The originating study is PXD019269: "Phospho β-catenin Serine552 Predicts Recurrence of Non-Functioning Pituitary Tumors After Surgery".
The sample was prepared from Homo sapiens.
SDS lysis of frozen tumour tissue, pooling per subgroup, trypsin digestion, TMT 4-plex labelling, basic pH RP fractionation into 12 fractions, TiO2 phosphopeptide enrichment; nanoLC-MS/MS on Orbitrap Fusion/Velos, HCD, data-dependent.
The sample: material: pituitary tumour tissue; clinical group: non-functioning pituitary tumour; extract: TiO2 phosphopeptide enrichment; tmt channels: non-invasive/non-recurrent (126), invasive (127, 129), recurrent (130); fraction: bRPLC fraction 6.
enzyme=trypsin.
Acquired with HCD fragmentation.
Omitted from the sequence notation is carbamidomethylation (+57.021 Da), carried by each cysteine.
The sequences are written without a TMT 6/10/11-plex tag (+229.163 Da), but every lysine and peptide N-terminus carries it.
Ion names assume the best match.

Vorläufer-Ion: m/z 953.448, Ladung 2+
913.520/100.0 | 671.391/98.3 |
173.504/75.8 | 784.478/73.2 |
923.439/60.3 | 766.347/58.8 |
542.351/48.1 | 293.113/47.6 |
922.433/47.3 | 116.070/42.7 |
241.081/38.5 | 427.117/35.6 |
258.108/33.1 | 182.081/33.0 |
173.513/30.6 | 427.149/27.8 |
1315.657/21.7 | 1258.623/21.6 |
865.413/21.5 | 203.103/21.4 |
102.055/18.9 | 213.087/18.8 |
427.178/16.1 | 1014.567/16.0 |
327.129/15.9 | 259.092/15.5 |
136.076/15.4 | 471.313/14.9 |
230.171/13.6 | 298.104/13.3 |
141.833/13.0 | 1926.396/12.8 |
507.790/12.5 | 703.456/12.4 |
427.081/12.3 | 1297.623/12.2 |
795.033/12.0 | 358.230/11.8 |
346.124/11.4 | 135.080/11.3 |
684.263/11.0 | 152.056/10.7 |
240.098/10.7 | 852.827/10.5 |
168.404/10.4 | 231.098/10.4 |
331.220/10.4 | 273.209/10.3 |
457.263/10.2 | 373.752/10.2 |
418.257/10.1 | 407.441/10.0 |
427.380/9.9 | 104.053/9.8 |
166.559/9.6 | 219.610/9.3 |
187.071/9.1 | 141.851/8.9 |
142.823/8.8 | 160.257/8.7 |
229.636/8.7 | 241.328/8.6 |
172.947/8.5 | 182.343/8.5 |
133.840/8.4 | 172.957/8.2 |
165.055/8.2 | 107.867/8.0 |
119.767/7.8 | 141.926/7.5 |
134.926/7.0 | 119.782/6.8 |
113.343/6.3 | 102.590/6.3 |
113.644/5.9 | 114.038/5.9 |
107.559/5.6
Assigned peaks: 116.070 y1, 203.103 y2, 358.230 b1, 471.313 b2, 542.351 b3, 671.391 b4, 784.478 b5, 913.520 b6, 1014.567 b7, 1315.657 b10, 346.124 TED internal, 102.055 imm(E), 104.053 imm(M), 230.171 cleaved tag
Shortlist:
1. QLAELETEDGMQESP (confident, 99%)
Modifications: only the fixed ones
Molecular formula: C76[13C]4H129N18[15N]O32S
Calculated mass: 1904.8876 Da
Species: Homo sapiens
Neutral mass: 1904.881 Da